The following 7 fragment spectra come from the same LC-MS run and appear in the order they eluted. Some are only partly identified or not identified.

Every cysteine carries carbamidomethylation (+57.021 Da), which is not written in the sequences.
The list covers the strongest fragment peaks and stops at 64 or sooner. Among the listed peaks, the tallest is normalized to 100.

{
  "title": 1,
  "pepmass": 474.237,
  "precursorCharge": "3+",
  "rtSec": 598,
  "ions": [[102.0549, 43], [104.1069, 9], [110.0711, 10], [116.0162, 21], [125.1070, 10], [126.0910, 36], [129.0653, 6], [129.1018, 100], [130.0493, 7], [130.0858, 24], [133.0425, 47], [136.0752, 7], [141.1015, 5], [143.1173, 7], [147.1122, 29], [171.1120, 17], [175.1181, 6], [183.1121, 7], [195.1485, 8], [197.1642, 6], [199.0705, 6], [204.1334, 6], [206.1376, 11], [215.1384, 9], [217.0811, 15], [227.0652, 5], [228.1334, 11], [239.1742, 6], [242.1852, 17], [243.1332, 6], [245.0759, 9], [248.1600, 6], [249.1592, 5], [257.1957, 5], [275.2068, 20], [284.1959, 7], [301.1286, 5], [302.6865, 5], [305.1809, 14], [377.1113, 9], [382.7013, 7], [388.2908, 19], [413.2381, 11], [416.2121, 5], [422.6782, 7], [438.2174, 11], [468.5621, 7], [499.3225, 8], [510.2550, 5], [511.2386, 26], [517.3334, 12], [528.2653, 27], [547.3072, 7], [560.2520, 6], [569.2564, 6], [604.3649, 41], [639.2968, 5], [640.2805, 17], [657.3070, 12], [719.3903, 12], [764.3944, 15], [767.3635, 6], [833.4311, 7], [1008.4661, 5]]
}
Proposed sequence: [Acetyl]-KLEDECSELKK - 90%
Interpreted peaks: 102.0549 -> Imm-E | 129.1018 -> y1-H2O | 130.0858 -> y1-NH3 | 133.0425 -> Imm-C(cam) | 143.1173 -> a1 | 147.1122 -> y1 | 171.1120 -> b1 | 199.0705 -> internal-SE-H2O | 215.1384 -> internal-LE-CO | 217.0811 -> internal-SE | 227.0652 -> internal-ED-H2O | 242.1852 -> internal-LK | 243.1332 -> internal-LE | 245.0759 -> internal-ED | 257.1957 -> y2-H2O | 275.2068 -> y2 | 284.1959 -> b2 | 302.6865 -> y5^2 | 377.1113 -> internal-ECS | 382.7013 -> y6^2 | 388.2908 -> y3 | 413.2381 -> b3 | 438.2174 -> y7-H2O^2 | 468.5621 -> prec-NH3^3 | 499.3225 -> y4-H2O | 510.2550 -> b4-H2O | 511.2386 -> b4-NH3 | 517.3334 -> y4 | 528.2653 -> b4 | 560.2520 -> y9-H2O^2 | 569.2564 -> y9^2 | 604.3649 -> y5 | 639.2968 -> b5-H2O | 640.2805 -> b5-NH3 | 657.3070 -> b5 | 764.3944 -> y6 | 1008.4661 -> y8

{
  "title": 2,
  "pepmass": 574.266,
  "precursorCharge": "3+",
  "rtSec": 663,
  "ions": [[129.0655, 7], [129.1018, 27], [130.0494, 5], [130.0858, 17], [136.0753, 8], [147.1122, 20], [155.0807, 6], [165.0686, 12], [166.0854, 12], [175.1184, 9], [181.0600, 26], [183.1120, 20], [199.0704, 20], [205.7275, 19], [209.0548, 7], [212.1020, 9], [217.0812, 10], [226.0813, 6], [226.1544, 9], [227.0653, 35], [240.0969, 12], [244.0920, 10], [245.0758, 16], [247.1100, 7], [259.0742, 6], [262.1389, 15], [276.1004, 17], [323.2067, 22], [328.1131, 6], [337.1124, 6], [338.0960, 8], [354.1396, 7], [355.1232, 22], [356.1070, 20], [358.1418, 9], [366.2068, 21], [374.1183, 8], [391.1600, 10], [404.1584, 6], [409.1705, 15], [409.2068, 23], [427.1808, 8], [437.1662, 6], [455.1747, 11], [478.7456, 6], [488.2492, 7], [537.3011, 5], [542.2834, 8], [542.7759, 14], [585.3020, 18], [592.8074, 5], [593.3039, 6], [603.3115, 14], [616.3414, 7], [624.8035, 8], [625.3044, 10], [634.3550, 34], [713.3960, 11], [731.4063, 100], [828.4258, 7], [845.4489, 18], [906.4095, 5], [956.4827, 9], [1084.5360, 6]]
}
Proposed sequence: EDQ[Deamidated]VM[Oxidation]QQNPPKFDK - 98%
Interpreted peaks: 129.1018 -> y1-H2O | 130.0858 -> y1-NH3 | 147.1122 -> y1 | 212.1020 -> internal-NP | 217.0812 -> a2 | 226.1544 -> internal-PK | 227.0653 -> b2-H2O | 245.0758 -> b2 | 247.1100 -> internal-VM[Oxidation] | 262.1389 -> y2 | 276.1004 -> internal-M[Oxidation]Q | 323.2067 -> internal-PPK | 356.1070 -> b3-H2O | 366.2068 -> y6^2 | 374.1183 -> b3 | 404.1584 -> internal-M[Oxidation]QQ | 409.2068 -> y3 | 455.1747 -> b4-H2O | 478.7456 -> y8-NH3^2 | 488.2492 -> internal-PKFD | 537.3011 -> y4 | 542.2834 -> y9-H2O^2 | 542.7759 -> y9-NH3^2 | 585.3020 -> internal-PPKFD | 592.8074 -> y10-CH4SO^2 | 593.3039 -> y10-CH4SO^2 iso1 | 616.3414 -> y5-H2O | 624.8035 -> y10^2 | 625.3044 -> y10^2 iso1 | 634.3550 -> y5 | 713.3960 -> y6-H2O | 731.4063 -> y6 | 828.4258 -> y7-NH3 | 845.4489 -> y7 | 956.4827 -> y8-NH3 | 1084.5360 -> y9-NH3

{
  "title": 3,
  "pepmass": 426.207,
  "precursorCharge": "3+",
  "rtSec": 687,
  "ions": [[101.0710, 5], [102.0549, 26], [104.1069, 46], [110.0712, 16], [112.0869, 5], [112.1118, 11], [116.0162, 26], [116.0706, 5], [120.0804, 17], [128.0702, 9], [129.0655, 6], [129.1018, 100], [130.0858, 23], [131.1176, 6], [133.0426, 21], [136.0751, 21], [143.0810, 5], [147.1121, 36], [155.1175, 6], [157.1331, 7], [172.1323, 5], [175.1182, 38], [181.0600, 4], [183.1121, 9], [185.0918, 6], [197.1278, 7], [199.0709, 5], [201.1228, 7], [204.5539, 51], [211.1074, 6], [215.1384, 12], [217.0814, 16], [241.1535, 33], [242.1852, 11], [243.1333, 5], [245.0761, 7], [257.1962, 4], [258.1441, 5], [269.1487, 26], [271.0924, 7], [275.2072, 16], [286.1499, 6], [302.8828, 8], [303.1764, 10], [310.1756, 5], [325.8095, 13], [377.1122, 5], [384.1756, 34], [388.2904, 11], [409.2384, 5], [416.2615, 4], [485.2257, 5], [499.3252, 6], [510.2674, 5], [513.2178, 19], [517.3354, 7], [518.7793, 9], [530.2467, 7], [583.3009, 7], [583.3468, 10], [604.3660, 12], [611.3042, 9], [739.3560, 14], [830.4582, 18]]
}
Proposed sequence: [Delta:H(2)C(2)]-LEDECSELKK - 90%
Interpreted peaks: 102.0549 -> Imm-E | 112.1118 -> a1 | 129.1018 -> y1-H2O | 130.0858 -> y1-NH3 | 133.0426 -> Imm-C(cam) | 147.1121 -> y1 | 241.1535 -> a2 | 257.1962 -> y2-H2O | 269.1487 -> b2 | 275.2072 -> y2 | 377.1122 -> internal-ECS | 384.1756 -> b3 | 388.2904 -> y3 | 485.2257 -> a4 | 499.3252 -> y4-H2O | 513.2178 -> b4 | 517.3354 -> y4 | 604.3660 -> y5

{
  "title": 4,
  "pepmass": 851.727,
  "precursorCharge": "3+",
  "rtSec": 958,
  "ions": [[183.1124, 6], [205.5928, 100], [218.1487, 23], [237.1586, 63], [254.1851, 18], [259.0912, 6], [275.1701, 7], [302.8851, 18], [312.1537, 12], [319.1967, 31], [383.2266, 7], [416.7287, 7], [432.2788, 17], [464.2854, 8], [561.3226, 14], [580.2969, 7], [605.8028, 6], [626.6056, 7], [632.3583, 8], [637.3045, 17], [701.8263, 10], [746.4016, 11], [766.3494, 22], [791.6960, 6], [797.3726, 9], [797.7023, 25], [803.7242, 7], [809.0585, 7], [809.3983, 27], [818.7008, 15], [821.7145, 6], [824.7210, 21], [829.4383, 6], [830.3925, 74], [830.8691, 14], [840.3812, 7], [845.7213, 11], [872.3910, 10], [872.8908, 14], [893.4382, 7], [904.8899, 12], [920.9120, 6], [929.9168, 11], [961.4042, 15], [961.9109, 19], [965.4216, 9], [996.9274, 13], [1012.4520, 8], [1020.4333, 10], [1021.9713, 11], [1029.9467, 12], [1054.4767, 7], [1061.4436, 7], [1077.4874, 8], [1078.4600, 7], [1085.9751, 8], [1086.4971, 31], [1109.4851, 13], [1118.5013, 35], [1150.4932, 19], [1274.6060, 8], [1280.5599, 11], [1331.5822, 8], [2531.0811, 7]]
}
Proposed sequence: [Acetyl]-VKEMTERLEDEEEM[Oxidation]NAELTAK - 75%; else anything else - 25%
Interpreted peaks: 218.1487 -> y2 | 319.1967 -> y3 | 432.2788 -> y4 | 561.3226 -> y5 | 632.3583 -> y6 | 637.3045 -> b10^2 | 701.8263 -> b11^2 | 746.4016 -> y7 | 766.3494 -> b12^2 | 829.4383 -> y8-CH4SO | 830.3925 -> prec-CH4SO^3 | 830.8691 -> b13^2 | 845.7213 -> prec-H2O^3 | 893.4382 -> y8 | 961.4042 -> b15^2 | 961.9109 -> b15^2 iso1 | 996.9274 -> b16^2 | 1012.4520 -> y17^2 | 1061.4436 -> b17^2 | 1109.4851 -> b18-NH3^2 | 1280.5599 -> y11 | 1331.5822 -> y12-CH4SO

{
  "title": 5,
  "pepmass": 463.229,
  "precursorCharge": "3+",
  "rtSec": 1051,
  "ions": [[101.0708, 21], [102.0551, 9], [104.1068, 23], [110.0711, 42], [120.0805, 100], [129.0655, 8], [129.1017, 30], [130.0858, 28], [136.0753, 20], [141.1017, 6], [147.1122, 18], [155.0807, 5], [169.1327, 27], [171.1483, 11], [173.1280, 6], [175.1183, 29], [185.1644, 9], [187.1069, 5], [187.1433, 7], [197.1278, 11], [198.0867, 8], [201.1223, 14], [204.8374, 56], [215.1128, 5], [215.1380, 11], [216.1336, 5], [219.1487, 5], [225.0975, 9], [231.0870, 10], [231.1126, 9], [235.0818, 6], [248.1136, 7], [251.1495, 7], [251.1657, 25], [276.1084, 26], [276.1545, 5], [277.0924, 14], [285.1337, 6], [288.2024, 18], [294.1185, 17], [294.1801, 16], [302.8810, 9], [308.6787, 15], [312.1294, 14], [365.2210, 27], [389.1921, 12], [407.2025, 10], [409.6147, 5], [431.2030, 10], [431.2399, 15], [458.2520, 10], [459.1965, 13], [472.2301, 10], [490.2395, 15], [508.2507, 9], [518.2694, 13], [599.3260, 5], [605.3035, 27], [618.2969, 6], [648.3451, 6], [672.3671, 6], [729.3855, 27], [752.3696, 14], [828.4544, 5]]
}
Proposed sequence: [Acetyl]-NHLTQFSSHFK - 85%; else anything else - 15%
Interpreted peaks: 101.0708 -> Imm-Q | 110.0711 -> Imm-H | 120.0805 -> Imm-F | 129.0655 -> a1 | 129.1017 -> y1-H2O | 130.0858 -> y1-NH3 | 147.1122 -> y1 | 276.1084 -> b2-H2O | 277.0924 -> b2-NH3 | 294.1185 -> b2 | 294.1801 -> y2 | 312.1294 -> internal-SSH | 389.1921 -> b3-H2O | 407.2025 -> b3 | 431.2399 -> y3 | 459.1965 -> internal-FSSH | 490.2395 -> b4-H2O | 508.2507 -> b4 | 518.2694 -> y4 | 605.3035 -> y5 | 618.2969 -> b5-H2O | 752.3696 -> y6

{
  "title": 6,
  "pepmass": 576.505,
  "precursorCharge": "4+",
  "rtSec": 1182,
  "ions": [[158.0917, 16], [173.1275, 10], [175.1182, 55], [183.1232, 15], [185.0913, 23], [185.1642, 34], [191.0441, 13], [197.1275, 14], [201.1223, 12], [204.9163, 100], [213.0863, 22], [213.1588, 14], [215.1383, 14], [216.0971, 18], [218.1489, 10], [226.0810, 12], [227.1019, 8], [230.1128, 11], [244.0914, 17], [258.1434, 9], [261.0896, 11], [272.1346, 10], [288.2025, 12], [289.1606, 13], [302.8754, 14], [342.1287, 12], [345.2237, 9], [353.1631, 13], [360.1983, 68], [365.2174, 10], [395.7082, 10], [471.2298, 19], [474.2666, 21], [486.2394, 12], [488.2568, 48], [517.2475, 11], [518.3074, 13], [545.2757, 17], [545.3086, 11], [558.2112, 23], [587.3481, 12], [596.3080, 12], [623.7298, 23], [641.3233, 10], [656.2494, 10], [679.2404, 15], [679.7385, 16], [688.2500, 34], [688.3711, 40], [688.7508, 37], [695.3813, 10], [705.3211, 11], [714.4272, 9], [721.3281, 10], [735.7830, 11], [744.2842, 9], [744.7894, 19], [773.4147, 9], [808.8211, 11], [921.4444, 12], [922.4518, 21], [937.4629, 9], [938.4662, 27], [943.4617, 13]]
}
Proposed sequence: KKM[Oxidation]EGDLNEMEIQLSQANR with an iron(III) ion in place of three protons (+52.911 Da); the site is not settled - 40%; else anything else - 60%
Interpreted peaks: 158.0917 -> y1-NH3 | 175.1182 -> y1 | 272.1346 -> y2-NH3 | 289.1606 -> y2 | 353.1631 -> b6^2 | 360.1983 -> y3 | 471.2298 -> y4-NH3 | 488.2568 -> y4 | 641.3233 -> b6-CH4SO | 688.3711 -> y6 | 705.3211 -> b6 | 744.2842 -> b12^2

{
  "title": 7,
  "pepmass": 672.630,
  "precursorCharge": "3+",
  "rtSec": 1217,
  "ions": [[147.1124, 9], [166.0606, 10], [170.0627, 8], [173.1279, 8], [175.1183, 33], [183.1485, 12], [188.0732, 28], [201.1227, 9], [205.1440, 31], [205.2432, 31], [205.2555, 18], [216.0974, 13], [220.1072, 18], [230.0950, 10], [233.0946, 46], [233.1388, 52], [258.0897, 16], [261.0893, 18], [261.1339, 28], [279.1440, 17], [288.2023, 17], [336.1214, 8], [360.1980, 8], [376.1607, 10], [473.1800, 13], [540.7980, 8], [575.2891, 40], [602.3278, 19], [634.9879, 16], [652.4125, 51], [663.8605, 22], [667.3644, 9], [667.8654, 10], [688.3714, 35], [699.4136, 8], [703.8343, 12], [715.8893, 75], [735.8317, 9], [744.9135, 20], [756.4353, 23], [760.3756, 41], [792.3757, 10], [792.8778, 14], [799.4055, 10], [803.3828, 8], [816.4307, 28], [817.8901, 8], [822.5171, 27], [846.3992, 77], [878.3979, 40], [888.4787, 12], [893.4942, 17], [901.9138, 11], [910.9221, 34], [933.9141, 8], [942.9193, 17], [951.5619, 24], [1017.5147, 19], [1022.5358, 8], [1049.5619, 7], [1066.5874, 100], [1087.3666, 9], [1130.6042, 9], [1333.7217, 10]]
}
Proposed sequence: MEGDLNEM[Oxidation]EIQLSQANR plus a sodium ion in place of a proton (+21.982 Da), site not determined - 90%
Interpreted peaks: 175.1183 -> y1 | 233.0946 -> a2 | 261.0893 -> b2 | 279.1440 -> y5-H2O^2 | 360.1980 -> y3 | 575.2891 -> y5 | 688.3714 -> y6 | 703.8343 -> y12-CH4SO^2 | 735.8317 -> y12^2 | 760.3756 -> y13-CH4SO^2 | 792.3757 -> y13^2 | 792.8778 -> y13^2 iso1 | 799.4055 -> y7-NH3 | 816.4307 -> y7 | 846.3992 -> y15-CH4SO^2 | 878.3979 -> y15^2 | 910.9221 -> y16-CH4SO^2 | 933.9141 -> y16-H2O^2 | 942.9193 -> y16^2 | 1087.3666 -> b9

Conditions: The biological source of the sample is Mus musculus. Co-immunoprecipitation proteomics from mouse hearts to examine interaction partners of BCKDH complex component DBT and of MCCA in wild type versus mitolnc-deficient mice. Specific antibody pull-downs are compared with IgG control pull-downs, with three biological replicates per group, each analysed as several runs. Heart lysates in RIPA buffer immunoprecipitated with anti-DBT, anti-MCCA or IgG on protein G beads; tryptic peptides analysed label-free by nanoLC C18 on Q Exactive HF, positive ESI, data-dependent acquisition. Sample details: genotype: wild type; treatment: anti-MCCA antibody pull-down. Digestion: trypsin. MS/MS fragmentation: HCD.